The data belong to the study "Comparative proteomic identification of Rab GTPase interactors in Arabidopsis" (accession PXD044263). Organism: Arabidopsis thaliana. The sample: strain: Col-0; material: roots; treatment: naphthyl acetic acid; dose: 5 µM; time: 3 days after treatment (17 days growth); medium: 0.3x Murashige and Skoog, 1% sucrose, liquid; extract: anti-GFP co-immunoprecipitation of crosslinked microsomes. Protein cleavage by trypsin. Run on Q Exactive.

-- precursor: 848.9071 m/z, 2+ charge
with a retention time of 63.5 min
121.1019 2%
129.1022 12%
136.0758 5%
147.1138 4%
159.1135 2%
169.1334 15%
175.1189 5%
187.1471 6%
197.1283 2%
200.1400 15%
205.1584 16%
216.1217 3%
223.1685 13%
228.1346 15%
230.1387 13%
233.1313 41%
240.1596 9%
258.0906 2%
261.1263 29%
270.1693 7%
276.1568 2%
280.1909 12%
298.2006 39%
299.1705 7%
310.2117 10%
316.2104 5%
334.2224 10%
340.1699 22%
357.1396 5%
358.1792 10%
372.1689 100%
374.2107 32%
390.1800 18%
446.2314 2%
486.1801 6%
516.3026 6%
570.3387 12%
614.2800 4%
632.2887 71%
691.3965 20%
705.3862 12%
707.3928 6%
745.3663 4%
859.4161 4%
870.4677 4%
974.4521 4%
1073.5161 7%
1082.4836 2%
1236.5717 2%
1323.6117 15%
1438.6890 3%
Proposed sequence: M[Oxidation]LISYVDNLPSGDEK
Conf.: 99%
Chemical formula: C73H117N17O27S
Precursor mass error: -1.7 ppm
Intensity explained: 38%
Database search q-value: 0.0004
Order taken from the database: M1-L2, P10-D13
Assigned peaks: [(147.1138, "y1"), (276.1568, "y2"), (632.2887, "y6"), (745.3663, "y7"), (859.4161, "y8"), (974.4521, "y9"), (1073.5161, "y10"), (1236.5717, "y11"), (1323.6117, "y12"), (261.1263, "b2"), (374.2107, "b3"), (129.1022, "y1-H2O"), (614.2800, "y6-H2O"), (197.1283, "b2-CH4SO"), (310.2117, "b3-CH4SO"), (233.1313, "a2"), (357.1396, "int. PSGD"), (486.1801, "int. PSGDE"), (136.0758, "Imm-Y")]